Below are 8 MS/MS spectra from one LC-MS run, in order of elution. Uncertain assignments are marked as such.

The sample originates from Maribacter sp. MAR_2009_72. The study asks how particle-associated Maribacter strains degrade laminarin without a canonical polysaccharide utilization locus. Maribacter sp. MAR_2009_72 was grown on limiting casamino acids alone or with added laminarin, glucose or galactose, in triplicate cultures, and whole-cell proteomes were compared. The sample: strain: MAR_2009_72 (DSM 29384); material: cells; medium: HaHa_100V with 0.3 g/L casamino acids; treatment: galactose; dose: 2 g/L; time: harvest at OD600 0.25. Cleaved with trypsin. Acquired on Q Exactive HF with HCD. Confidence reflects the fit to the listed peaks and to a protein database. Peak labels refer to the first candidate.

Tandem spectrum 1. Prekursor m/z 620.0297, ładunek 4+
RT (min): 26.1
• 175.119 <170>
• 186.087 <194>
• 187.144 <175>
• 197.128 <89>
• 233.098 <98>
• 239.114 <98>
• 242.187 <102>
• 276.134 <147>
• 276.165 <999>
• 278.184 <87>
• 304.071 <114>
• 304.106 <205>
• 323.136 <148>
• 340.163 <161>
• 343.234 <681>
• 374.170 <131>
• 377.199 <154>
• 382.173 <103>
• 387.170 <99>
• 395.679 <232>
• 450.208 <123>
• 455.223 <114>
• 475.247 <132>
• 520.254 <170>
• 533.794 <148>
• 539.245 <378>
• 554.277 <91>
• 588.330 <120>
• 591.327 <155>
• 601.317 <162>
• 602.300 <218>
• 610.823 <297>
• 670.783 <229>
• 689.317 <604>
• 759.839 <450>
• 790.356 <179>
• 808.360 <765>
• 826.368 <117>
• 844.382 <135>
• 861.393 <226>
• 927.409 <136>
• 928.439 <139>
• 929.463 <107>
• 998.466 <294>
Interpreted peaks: y1 +R (175.119), y2 +T (276.165), y6 (689.317), y7 +H (826.368), y13²⁺ (759.839), y14²⁺ +P (808.360), y14³⁺ (539.245), b2 +M[Oxidation]K (276.134), b8 (790.356), b8²⁺ (395.679), b9 +A (861.393), y3-NH3 (374.170), y17-H2O²⁺ (927.409), b7-NH3²⁺ (323.136), b8-NH3²⁺ (387.170), internal AN (186.087), internal TH (239.114)
Leading candidate: M[Oxidation]KANSGGQAPPEFMSTHPSNDTR at M+1
ID confidence: 0.90

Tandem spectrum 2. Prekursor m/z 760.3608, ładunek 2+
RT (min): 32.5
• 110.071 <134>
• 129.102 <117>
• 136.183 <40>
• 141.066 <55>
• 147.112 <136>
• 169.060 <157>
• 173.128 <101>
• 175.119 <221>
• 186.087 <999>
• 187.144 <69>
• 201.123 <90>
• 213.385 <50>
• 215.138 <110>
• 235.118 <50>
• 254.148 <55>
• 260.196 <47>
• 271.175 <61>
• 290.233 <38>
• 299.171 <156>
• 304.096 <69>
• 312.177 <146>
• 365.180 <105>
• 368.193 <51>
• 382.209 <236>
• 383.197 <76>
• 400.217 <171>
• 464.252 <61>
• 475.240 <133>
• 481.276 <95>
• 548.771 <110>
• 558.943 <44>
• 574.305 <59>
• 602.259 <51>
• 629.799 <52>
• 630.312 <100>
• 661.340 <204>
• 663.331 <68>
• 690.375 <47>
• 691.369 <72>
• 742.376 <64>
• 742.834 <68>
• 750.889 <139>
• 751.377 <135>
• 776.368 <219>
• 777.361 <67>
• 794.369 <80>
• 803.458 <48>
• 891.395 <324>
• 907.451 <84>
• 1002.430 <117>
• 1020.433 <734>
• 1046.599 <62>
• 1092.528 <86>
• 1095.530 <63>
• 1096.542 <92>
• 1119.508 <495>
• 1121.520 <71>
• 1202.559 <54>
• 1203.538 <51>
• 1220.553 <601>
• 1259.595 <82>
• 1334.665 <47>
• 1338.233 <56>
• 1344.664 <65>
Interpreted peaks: y1 +R (175.119), y2 +H (312.177), y3 +Y (475.240), y4 +V (574.305), y5 +S (661.340), y6 +D (776.368), y7 +D (891.395), y8 +E (1020.433), y9 +V (1119.508), y10 +T (1220.553), b2 +AN (186.087), b3 +I (299.171), b4 +T (400.217), y8-H2O (1002.430), b2-NH3 (169.060), b4-H2O (382.209), b5-H2O (481.276), a3 (271.175), internal TV-CO (173.128), internal IT-CO (187.144), internal TV (201.123), internal IT (215.138), H immonium (110.071)
Leading candidate: ANITVEDDSVYHR at M+1
ID confidence: 0.99

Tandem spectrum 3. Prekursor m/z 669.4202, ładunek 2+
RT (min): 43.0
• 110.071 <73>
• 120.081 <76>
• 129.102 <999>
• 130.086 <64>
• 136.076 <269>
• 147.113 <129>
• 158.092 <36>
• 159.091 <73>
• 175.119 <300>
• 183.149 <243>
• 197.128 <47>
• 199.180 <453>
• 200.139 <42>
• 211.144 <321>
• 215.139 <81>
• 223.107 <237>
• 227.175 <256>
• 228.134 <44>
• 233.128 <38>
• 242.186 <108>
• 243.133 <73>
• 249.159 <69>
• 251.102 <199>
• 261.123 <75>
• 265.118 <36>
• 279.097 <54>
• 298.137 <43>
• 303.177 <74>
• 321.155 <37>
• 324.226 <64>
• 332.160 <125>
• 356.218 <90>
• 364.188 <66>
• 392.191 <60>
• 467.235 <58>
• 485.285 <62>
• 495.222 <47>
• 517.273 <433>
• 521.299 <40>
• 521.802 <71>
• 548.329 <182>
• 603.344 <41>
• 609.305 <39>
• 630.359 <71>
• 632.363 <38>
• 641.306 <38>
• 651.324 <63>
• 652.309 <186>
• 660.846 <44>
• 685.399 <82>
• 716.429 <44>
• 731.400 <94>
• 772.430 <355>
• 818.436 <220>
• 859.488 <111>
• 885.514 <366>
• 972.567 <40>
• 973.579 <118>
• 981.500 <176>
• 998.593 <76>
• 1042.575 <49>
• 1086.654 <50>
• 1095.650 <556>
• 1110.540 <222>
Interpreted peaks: y1 +R (175.119), y4 +NPV (485.285), y6 +SL (685.399), y7 +S (772.430), y8 +I (885.514), y9 +L (998.593), y10 +P (1095.650), y10²⁺ (548.329), b2 +LK (242.186), y1-NH3 (158.092), internal PLI (324.226)
Leading candidate: LKPLISSLNPVR at M+1
ID confidence: 0.99

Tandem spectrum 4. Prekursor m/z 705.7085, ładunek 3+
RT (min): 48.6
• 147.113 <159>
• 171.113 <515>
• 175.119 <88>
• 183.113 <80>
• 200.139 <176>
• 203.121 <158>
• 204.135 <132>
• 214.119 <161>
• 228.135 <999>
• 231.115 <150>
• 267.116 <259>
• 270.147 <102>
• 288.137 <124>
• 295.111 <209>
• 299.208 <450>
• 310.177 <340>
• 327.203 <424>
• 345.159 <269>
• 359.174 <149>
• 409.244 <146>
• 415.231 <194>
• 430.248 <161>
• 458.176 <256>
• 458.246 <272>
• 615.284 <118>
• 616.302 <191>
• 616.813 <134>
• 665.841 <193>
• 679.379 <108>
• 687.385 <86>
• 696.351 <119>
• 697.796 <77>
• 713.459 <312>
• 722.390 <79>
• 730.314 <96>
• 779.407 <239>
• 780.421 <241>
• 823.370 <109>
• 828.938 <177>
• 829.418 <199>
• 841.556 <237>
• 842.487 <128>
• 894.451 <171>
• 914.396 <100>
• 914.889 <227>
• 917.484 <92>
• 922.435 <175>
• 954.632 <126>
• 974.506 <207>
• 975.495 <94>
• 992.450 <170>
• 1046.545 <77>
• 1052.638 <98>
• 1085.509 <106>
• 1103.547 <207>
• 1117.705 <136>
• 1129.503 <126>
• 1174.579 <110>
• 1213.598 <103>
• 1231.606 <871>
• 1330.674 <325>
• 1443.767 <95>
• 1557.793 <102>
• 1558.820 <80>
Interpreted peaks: y1 +K (147.113), y2 +Y (310.177), y3 +V (409.244), y6 +GNV (679.379), y7 +T (780.421), y8 +H (917.484), y9 +G (974.506), y10 +E (1103.547), y11 +A (1174.579), y12 +G (1231.606), y12²⁺ (616.302), y13 +V (1330.674), y13²⁺ (665.841), y14 +L (1443.767), y14²⁺ (722.390), y15 +N (1557.793), y15²⁺ (779.407), y16²⁺ +V (828.938), y17²⁺ +M (894.451), b2 +VA (171.113), b3 +G (228.135), b4 +V (327.203), b5 +M (458.246), y12-H2O (1213.598), b20-H2O²⁺ (975.495), a3 (200.139), a4 (299.208), a5 (430.248), internal VM-CO (203.121), internal VN (214.119), internal VM (231.115), internal GVM (288.137), internal MVN (345.159), internal AGVM (359.174)
Leading candidate: VAGVMVNLVGAEGHTGNVVYK at M+1
ID confidence: 0.99

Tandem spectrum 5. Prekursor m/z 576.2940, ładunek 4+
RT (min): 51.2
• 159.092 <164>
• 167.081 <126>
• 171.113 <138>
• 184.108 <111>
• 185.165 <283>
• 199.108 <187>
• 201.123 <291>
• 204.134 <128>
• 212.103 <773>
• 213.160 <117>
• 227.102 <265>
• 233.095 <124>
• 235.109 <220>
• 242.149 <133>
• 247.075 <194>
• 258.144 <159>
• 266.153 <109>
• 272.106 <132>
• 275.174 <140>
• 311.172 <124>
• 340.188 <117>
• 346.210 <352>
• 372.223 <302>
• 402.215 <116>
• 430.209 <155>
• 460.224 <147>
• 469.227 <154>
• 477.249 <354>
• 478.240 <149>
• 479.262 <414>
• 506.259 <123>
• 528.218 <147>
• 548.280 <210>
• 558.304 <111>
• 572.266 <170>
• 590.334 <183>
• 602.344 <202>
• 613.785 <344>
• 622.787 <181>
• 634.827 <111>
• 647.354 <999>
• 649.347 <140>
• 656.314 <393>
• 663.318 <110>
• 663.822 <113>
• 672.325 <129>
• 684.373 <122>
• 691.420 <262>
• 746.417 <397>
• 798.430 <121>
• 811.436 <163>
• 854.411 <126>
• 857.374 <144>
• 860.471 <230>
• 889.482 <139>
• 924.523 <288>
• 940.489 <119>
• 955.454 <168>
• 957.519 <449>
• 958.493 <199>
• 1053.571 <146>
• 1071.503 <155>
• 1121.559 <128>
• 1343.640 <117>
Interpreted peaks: y2 +QK (275.174), y3 +A (346.210), y4 +M (477.249), y5 +L (590.334), y6 +G (647.354), y7 +V (746.417), y8 +N (860.471), y9 +P (957.519), y9²⁺ (479.262), b6 (656.314), b8 +PT (854.411), b9 +T (955.454), b9²⁺ (478.240), b11²⁺ +MG (572.266), b12²⁺ +T (622.787), b13 +V (1343.640), b13²⁺ (672.325), y2-NH3 (258.144), y4-NH3 (460.224), y9-NH3 (940.489), b9-H2O²⁺ (469.227), b12-H2O²⁺ (613.785), b13-H2O²⁺ (663.318), b13-NH3²⁺ (663.822), internal GL (171.113), internal PN-CO (184.108), internal PT (199.108), internal TV (201.123), internal PN (212.103), internal TM (233.095), internal VPN (311.172)
Leading candidate: KHGAFDPTTMGTVPNVGLMAQK at M+2
ID confidence: 0.99

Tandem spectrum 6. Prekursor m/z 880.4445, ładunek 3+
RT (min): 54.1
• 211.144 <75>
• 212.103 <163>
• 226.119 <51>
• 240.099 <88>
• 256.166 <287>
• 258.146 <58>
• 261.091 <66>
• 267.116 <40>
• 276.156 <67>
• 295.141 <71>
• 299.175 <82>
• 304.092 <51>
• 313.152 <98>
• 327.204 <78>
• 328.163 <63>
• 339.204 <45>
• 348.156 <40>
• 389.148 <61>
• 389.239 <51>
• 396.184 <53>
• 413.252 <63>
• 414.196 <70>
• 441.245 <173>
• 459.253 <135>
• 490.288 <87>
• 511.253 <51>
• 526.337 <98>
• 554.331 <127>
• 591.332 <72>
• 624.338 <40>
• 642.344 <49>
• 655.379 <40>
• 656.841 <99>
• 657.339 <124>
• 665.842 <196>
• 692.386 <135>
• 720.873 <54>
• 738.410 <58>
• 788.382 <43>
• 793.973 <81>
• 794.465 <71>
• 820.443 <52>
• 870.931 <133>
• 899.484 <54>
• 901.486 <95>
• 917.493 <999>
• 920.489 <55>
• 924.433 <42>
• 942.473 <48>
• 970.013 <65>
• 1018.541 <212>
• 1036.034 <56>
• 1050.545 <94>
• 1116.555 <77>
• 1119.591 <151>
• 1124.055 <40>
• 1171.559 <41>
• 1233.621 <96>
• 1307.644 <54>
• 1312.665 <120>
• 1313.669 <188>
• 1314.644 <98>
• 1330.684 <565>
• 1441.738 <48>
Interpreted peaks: y2 +EK (276.156), y3 +I (389.239), y4 +T (490.288), y5 +T (591.332), y6 +T (692.386), y7 +Q (820.443), y8 +P (917.493), y8²⁺ (459.253), y9 +T (1018.541), y10 +T (1119.591), y11 +N (1233.621), y12 +P (1330.684), y12²⁺ (665.842), b3 +AAL (256.166), b4 +A (327.204), b6 +GG (441.245), b7 +I (554.331), b8 +T (655.379), b11 +TYM (1050.545), b13 +EQ (1307.644), y2-H2O (258.146), y8-H2O (899.484), y12-H2O (1312.665), y12-NH3 (1313.669), y12-H2O²⁺ (656.841), y12-NH3²⁺ (657.339), y13-NH3 (1441.738), y13-H2O²⁺ (720.873), b9-H2O (738.410), b10-H2O (901.486), a6 (413.252), a7 (526.337), internal PN (212.103), internal QP (226.119), internal ME (261.091), internal PNT-H2O (295.141), internal PNT (313.152), internal MEQ (389.148), internal PNTT (414.196), internal PNTTP (511.253), internal PQTTTI (642.344)
Leading candidate: AALAGGITTYMEQPNTTPQTTTIEK at M+2
ID confidence: 0.99

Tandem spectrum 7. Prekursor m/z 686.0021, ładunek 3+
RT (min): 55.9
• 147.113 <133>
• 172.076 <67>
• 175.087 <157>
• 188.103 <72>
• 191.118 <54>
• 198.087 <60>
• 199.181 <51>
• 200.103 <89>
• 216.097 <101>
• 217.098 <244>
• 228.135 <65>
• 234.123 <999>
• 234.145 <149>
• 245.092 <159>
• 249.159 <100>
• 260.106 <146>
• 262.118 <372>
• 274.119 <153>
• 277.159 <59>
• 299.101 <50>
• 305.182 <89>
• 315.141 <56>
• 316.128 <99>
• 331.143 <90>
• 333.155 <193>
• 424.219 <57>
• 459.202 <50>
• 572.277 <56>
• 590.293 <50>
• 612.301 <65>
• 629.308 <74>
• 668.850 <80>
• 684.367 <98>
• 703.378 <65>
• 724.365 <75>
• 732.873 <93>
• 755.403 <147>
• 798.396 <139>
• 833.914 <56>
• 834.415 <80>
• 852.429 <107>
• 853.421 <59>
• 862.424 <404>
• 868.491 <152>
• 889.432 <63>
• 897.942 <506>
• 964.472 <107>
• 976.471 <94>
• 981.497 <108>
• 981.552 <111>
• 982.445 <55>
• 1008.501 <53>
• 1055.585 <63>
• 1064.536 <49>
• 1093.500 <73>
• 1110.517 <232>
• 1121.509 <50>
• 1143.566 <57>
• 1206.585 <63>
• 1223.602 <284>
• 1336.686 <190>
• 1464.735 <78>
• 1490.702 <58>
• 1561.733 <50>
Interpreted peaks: y1 +K (147.113), y2 +S (234.145), y3 +A (305.182), y7 (852.429), y9 +E[Methyl]D (1110.517), y10 +L (1223.602), y10²⁺ (612.301), y11 +L (1336.686), y11²⁺ (668.850), y12 +Q (1464.735), y12²⁺ (732.873), y13²⁺ +M (798.396), y14²⁺ +A (833.914), y15²⁺ +G (862.424), y16²⁺ +A (897.942), b2 +NF (262.118), b3 +A (333.155), y7-H2O (834.415), y9-NH3 (1093.500), y10-NH3 (1206.585), y12-NH3²⁺ (724.365), y15-H2O²⁺ (853.421), y16-NH3²⁺ (889.432), b2-NH3 (245.092), b3-NH3 (316.128), a2 (234.123), internal AGA (200.103), internal MQ (260.106), internal AMQ (331.143)
Leading candidate: NFAGAMQLLE[Methyl]DNRNYASK
ID confidence: 0.75
Could also be: NFAGAMQLLED[Methyl]NRNYASK - 0.15

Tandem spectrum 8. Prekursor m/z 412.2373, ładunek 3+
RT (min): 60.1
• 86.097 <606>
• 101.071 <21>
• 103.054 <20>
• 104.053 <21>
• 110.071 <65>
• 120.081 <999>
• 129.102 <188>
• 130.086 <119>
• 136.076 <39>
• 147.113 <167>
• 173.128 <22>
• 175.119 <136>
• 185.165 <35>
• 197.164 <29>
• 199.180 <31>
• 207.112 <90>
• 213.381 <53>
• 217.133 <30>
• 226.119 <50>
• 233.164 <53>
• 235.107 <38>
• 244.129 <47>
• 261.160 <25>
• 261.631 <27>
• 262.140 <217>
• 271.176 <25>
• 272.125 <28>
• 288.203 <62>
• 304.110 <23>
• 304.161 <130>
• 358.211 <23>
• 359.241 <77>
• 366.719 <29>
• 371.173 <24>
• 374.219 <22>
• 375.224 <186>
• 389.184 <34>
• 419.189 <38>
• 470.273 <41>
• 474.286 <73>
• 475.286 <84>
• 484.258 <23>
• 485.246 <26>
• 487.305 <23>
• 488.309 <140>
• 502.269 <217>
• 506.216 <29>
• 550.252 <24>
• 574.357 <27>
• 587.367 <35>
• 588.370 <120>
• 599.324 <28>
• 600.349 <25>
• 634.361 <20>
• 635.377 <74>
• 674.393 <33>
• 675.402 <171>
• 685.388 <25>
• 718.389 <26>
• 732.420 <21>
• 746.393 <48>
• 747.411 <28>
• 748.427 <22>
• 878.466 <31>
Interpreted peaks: y1 +K (147.113), y2 +D (262.140), y3 +L (375.224), y4 +I (488.309), y5 +F (635.377), y6²⁺ +P (366.719), b3 +KME (389.184), b4 +L (502.269), b5 +P (599.324), b6 +F (746.393), y1-H2O (129.102), y1-NH3 (130.086), y2-H2O (244.129), b3-H2O (371.173), b4-H2O (484.258), b4-NH3 (485.246), internal FI-CO (233.164), internal FI (261.160), internal LPF (358.211), L/I immonium (86.097), M immonium (104.053), F immonium (120.081)
Leading candidate: KMELPFILDK at M+1
ID confidence: 0.99